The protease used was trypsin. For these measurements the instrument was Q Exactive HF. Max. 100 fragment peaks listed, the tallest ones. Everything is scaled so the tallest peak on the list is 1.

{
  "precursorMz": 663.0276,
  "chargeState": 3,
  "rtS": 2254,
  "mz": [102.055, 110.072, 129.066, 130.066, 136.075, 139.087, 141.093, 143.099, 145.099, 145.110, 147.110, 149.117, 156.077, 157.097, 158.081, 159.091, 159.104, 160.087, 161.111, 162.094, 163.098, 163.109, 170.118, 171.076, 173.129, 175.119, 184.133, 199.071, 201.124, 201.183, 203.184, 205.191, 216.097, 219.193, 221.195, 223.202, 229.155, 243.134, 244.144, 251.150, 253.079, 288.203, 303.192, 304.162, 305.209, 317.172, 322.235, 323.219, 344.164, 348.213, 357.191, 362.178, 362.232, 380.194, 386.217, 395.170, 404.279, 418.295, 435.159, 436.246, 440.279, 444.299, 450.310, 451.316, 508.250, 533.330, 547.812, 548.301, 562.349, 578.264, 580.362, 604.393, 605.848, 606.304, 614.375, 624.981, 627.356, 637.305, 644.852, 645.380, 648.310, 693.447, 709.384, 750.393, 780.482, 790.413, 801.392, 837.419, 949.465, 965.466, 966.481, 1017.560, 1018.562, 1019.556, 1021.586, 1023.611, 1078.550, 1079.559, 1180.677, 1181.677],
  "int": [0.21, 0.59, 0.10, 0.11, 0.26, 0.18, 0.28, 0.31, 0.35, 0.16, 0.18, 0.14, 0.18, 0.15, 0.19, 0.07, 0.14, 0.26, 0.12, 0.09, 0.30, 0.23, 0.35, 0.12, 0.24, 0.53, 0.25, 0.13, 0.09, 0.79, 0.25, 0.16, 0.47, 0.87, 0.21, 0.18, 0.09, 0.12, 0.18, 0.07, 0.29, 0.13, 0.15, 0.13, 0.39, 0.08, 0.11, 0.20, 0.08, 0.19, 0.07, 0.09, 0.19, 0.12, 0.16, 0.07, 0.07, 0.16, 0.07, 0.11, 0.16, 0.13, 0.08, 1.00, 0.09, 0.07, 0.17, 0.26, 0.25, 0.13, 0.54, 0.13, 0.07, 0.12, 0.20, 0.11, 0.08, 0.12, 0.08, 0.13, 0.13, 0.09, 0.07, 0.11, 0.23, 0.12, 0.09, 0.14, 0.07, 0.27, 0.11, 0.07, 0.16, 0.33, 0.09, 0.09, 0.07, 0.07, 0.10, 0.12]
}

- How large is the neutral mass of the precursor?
  1986.061 Da [(m/z − 1.00728) × 3].

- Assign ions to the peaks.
  451.316  y1
580.362  y2
693.447  y3
780.482  y4
216.097  b2
837.419  b7
965.466  b8
1078.550  b9
562.349  y2-H2O
199.071  b2-NH3
102.055  immonium E
110.072  immonium H
1079.559  b9 iso1

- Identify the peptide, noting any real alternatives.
  TNLELHEQIESLEK(itraq8), probability 0.99